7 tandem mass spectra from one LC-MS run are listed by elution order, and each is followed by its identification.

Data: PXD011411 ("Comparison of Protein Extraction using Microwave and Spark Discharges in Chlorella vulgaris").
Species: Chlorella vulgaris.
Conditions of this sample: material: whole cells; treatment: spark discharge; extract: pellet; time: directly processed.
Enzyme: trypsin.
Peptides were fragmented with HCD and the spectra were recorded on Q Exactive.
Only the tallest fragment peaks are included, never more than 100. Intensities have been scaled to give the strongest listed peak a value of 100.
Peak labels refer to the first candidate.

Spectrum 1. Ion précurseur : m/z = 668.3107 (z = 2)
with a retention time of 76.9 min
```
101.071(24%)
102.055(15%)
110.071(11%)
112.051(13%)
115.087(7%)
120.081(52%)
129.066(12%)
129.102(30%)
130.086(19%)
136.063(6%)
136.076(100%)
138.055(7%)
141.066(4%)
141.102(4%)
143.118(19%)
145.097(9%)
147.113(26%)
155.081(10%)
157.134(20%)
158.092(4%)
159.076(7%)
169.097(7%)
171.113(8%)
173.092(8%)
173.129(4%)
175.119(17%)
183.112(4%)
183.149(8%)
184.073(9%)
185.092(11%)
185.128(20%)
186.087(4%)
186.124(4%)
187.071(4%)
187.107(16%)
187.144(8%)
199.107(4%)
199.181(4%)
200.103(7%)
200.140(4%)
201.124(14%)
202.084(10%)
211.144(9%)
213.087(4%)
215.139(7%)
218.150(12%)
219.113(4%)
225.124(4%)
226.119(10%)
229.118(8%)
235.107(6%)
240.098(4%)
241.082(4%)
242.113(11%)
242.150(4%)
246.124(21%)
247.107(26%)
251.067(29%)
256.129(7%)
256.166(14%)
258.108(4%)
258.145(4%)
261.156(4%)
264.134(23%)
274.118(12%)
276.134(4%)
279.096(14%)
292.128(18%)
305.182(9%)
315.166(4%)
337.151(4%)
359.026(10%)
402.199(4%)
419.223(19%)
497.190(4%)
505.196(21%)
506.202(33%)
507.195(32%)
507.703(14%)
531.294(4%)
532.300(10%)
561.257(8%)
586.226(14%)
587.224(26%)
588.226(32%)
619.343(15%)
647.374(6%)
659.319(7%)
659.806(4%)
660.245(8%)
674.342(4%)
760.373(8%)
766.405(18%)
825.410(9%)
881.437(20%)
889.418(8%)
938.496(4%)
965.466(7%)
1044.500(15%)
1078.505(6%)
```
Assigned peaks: {"136.076": "Y immonium", "120.081": "F immonium", "129.102": "y1-H2O", "147.113": "y1", "101.071": "a1", "264.134": "a2", "881.437": "y8", "419.223": "y4", "130.086": "y1-NH3", "766.405": "y7", "292.128": "b2", "619.343": "y6", "1044.500": "y9", "201.124": "y2-NH3", "274.118": "b2-H2O", "218.150": "y2", "305.182": "y3", "200.140": "y2-H2O", "315.166": "int SLN", "659.806": "precursor-NH3^2", "258.145": "y5-NH3^2", "402.199": "y4-NH3"}
Possible peptides: {"QYYDFSLNSAK": "fairly high"}
Protein: Uncharacterized protein (D9Q98_003813, A0A9D4YYF5)
Protein positions: 276-286
Precursor neutral mass: 1334.607 Da

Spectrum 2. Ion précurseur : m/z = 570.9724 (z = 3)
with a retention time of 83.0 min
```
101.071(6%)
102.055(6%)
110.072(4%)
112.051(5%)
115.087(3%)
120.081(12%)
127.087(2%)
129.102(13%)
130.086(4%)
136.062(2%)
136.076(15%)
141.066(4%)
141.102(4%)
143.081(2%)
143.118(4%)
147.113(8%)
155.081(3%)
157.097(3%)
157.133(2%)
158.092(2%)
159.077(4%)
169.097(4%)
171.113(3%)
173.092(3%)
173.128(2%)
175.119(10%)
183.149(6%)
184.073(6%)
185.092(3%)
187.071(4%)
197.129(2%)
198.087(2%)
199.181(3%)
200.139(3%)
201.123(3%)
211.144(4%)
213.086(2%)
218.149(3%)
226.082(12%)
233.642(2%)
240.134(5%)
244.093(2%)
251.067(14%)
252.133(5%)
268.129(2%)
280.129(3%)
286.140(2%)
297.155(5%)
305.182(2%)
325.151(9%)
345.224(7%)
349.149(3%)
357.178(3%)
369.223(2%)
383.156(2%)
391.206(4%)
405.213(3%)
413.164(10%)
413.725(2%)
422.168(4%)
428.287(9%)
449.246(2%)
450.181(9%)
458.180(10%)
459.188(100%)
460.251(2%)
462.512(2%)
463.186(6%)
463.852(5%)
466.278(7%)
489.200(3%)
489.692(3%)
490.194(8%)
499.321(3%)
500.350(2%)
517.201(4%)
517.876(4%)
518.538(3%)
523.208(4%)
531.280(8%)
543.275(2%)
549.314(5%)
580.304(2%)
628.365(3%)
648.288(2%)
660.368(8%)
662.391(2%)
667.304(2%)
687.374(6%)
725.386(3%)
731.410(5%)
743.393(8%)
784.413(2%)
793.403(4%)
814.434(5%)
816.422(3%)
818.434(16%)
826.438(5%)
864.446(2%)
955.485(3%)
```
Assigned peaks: {"129.102": "y1-H2O", "428.287": "y4", "147.113": "y1", "743.393": "y7", "102.055": "E immonium", "814.434": "y8", "826.438": "b7", "130.086": "y1-NH3", "201.123": "y2-NH3", "200.139": "y2-H2O", "725.386": "b6", "218.149": "y2", "628.365": "y6", "405.213": "b7-NH3^2", "499.321": "y5", "413.725": "b7^2", "449.246": "b8^2"}
Possible peptides: {"KRPLDDTAADEAPLAK": "fairly high"}
Protein: Uncharacterized protein (D9Q98_001716, A0A9D4Z086)
Protein positions: 111-126
Precursor neutral mass: 1709.895 Da

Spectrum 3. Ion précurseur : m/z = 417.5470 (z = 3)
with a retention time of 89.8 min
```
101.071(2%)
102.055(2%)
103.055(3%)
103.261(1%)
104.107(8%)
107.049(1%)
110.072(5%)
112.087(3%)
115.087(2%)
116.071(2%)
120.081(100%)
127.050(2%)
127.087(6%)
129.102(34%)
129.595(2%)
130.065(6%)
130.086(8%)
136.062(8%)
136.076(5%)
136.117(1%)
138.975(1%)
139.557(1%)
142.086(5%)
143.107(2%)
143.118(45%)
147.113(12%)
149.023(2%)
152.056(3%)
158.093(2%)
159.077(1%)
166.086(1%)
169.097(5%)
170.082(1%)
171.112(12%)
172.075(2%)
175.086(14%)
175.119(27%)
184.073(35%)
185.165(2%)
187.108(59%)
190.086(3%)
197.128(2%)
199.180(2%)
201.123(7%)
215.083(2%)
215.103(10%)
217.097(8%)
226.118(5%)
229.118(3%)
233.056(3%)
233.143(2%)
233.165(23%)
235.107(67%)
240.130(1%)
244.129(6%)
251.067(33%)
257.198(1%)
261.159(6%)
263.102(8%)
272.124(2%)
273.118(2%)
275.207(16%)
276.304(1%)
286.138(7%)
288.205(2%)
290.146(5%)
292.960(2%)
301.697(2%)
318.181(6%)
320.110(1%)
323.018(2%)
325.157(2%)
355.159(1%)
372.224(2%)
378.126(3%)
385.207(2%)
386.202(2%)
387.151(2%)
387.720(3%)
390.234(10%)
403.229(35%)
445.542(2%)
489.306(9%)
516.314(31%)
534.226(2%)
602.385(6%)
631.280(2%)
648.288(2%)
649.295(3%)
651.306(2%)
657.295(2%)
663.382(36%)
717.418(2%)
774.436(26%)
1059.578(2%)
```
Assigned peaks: {"120.081": "F immonium", "235.107": "a2", "187.108": "y3-NH3^2", "129.102": "y1-H2O", "774.436": "y7", "275.207": "y2", "147.113": "y1", "390.234": "y3", "489.306": "y4", "263.102": "b2", "130.086": "y1-NH3", "286.138": "int GDL", "602.385": "y5", "378.126": "b3", "387.720": "y7^2", "385.207": "int VGDL", "129.595": "y2-NH3^2", "301.697": "y5^2", "272.124": "int DVG", "717.418": "y6", "372.224": "y3-H2O", "387.151": "int DVGD", "257.198": "y2-H2O"}
Possible peptides: {"DFDVGDLVDKK": "high"}
Protein: 3-oxoacyl-[acyl-carrier-protein] synthase (D9Q98_002568, A0A9D4TTG6)
Protein positions: 98-108
Precursor neutral mass: 1249.619 Da

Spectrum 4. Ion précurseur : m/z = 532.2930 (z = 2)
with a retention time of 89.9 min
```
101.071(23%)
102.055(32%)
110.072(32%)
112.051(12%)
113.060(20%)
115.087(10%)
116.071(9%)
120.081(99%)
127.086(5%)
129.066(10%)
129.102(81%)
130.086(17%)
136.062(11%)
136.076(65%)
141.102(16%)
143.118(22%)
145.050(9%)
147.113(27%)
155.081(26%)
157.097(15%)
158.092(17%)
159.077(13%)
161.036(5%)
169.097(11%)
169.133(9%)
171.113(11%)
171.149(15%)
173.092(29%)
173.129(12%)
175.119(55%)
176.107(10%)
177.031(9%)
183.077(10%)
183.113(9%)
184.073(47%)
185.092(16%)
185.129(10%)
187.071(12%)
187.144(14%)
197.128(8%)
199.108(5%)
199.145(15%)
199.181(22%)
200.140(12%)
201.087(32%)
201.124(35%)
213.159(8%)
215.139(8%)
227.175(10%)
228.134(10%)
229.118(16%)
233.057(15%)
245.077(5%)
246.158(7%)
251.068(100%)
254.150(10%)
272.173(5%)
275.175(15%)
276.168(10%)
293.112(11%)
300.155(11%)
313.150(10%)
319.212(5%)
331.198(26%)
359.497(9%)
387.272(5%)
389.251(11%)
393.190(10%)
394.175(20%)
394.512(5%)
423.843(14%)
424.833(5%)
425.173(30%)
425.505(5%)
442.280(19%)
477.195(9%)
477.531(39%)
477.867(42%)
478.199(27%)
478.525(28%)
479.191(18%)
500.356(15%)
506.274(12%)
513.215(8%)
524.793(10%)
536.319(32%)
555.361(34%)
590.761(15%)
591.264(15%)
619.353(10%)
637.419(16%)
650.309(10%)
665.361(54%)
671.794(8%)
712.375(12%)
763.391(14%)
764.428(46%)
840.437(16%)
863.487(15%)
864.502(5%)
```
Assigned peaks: {"120.081": "F immonium", "175.119": "y1", "665.361": "y5", "764.428": "y6", "536.319": "y4", "201.087": "b2", "102.055": "a1", "173.092": "a2", "158.092": "y1-NH3", "300.155": "b3", "389.251": "y3", "276.168": "y2", "183.077": "b2-H2O"}
Possible peptides: {"EAVVEFLTR": "high"}
Protein: Uncharacterized protein (D9Q98_006989, A0A9D4TJ95)
Protein positions: 57-65
Precursor neutral mass: 1062.571 Da

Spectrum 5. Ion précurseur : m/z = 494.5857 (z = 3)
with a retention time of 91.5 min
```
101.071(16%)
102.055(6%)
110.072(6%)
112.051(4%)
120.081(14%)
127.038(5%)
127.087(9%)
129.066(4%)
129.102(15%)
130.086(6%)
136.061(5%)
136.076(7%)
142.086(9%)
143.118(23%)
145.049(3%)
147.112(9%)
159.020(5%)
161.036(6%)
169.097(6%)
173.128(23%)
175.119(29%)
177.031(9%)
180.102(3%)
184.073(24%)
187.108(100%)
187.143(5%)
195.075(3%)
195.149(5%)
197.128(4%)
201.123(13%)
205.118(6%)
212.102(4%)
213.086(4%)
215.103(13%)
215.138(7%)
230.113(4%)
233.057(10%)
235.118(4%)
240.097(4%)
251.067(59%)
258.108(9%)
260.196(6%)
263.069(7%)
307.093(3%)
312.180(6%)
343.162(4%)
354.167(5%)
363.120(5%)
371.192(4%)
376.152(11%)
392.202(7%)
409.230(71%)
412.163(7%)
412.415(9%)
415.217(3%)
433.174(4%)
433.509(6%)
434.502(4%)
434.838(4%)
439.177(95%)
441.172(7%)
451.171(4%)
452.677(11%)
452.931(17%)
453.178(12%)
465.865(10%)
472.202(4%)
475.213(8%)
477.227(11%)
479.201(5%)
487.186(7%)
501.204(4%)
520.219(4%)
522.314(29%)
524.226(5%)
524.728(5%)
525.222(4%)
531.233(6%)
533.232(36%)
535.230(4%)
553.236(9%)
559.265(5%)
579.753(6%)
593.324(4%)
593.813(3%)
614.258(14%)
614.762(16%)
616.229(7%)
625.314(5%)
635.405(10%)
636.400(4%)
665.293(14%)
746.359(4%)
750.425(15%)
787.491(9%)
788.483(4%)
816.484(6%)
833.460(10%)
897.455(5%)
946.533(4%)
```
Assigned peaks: {"187.108": "a2", "409.230": "y3", "175.119": "y1", "522.314": "y4", "101.071": "Q immonium", "750.425": "y6", "215.103": "b2", "376.152": "int IM[Oxidation]D", "635.405": "y5", "833.460": "y7-CH4SO", "392.202": "y3-NH3", "110.072": "H immonium", "312.180": "y2", "205.118": "y3^2", "102.055": "E immonium", "897.455": "y7", "625.314": "y10-H2O^2", "343.162": "b3", "371.192": "int QEI", "472.202": "b4"}
Possible peptides: {"DVQEIM[Oxidation]DILPHR": "high"}
Protein: 3-hydroxyacyl-[acyl-carrier-protein] dehydratase (D9Q98_000823, A0A9D4U010)
Protein positions: 61-72
Precursor neutral mass: 1480.735 Da

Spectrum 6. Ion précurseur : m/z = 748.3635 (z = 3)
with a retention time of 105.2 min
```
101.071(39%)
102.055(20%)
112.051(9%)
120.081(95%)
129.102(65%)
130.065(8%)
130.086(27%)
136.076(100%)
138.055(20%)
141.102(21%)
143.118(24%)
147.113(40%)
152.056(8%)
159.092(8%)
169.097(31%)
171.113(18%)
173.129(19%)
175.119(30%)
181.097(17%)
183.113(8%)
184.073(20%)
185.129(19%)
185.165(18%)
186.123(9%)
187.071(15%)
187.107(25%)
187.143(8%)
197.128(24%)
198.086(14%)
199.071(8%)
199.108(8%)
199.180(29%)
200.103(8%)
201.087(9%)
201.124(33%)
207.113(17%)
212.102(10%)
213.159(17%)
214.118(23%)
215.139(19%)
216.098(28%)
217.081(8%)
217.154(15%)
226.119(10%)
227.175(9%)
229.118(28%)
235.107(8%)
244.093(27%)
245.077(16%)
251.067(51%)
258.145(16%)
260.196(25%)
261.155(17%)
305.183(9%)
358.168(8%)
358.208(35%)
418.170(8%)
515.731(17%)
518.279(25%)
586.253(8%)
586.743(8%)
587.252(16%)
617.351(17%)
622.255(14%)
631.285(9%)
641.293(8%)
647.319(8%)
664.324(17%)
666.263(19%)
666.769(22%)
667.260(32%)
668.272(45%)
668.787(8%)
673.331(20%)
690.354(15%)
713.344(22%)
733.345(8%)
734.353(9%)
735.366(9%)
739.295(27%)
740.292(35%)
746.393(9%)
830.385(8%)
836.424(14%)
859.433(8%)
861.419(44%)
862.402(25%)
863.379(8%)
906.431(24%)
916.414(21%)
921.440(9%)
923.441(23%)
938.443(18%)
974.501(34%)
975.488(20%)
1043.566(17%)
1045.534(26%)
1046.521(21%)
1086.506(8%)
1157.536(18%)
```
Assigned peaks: {"136.076": "Y immonium", "129.102": "y1-H2O", "147.113": "y1", "101.071": "Q immonium", "130.086": "y1-NH3", "906.431": "y9-NH3", "923.441": "y9", "713.344": "y14-NH3^2", "916.414": "b10", "102.055": "E immonium", "673.331": "b7", "1157.536": "y11", "664.324": "y6", "258.145": "y2-H2O", "836.424": "y8", "735.366": "y7", "130.065": "y2-NH3^2", "647.319": "y6-NH3", "418.170": "b4", "1086.506": "b12"}
Possible peptides: {"AM[Oxidation]QAAALAGDVAAYSTAAM[Oxidation]GLEK": "fairly high"}
Protein: Uncharacterized protein (D9Q98_007183, A0A9D4YUN3)
Protein positions: 226-248
Precursor neutral mass: 2242.069 Da
Probably co-isolated: VNYAGVTTNNYALDEVEELK/3 at m/z 748.03, with b2 214.118, y2 260.196, y4 518.279, y7 861.419, y8 974.501, y9 1045.534

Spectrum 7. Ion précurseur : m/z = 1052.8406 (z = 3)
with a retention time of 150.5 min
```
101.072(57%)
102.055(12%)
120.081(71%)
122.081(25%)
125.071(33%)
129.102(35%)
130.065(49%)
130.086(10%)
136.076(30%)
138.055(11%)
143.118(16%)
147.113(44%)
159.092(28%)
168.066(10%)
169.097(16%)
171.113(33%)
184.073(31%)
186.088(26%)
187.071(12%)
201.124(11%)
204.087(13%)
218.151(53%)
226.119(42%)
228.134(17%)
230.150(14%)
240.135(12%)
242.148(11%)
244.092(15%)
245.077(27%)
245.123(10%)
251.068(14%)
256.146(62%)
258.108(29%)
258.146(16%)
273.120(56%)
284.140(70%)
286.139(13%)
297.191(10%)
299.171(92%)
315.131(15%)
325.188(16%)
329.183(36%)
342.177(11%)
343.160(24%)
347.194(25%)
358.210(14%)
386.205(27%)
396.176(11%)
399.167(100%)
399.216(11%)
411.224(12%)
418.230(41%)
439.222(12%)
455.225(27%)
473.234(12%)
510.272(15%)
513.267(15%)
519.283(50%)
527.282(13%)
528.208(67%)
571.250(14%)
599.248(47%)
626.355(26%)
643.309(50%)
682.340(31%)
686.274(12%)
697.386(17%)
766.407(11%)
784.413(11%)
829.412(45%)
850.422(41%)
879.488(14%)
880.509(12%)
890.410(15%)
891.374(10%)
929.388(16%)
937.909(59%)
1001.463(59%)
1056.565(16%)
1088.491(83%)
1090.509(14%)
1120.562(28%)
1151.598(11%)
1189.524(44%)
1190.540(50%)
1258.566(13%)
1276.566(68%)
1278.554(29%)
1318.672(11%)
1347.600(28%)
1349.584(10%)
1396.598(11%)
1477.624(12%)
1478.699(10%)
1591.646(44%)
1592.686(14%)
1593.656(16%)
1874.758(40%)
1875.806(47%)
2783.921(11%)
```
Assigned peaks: {"399.167": "int PWD", "299.171": "b3", "1088.491": "y10", "120.081": "F immonium", "284.140": "int PW", "1276.566": "y12", "528.208": "int PWDE", "256.146": "int PW-CO", "1001.463": "y9", "937.909": "y17^2", "101.072": "Q immonium", "273.120": "int SGGA", "218.151": "y2", "519.283": "y5", "599.248": "int PWDEA", "829.412": "y7", "1189.524": "y11", "147.113": "y1", "418.230": "y4", "329.183": "y3-H2O", "129.102": "y1-H2O", "171.113": "b2", "682.340": "y6", "136.076": "Y immonium", "159.092": "W immonium", "1347.600": "y13", "245.077": "int DE", "186.088": "int GGA", "626.355": "b6", "347.194": "y3", "343.160": "int QVD", "697.386": "b7", "228.134": "int QV", "929.388": "y17-NH3^2", "258.146": "int ISG", "143.118": "a2", "513.267": "b5", "879.488": "b9-H2O", "1258.566": "y12-H2O", "102.055": "E immonium", "240.135": "int ISG-H2O", "686.274": "int PWDEAS", "201.124": "y2-NH3", "766.407": "b8-H2O", "1151.598": "b13-H2O", "784.413": "b8", "242.148": "int LQ", "130.086": "y1-NH3"}
Possible peptides: {"GLQVDIASISGGAIPWDEASTSGDFYTAEAK": "high"}
Precursor neutral mass: 3155.500 Da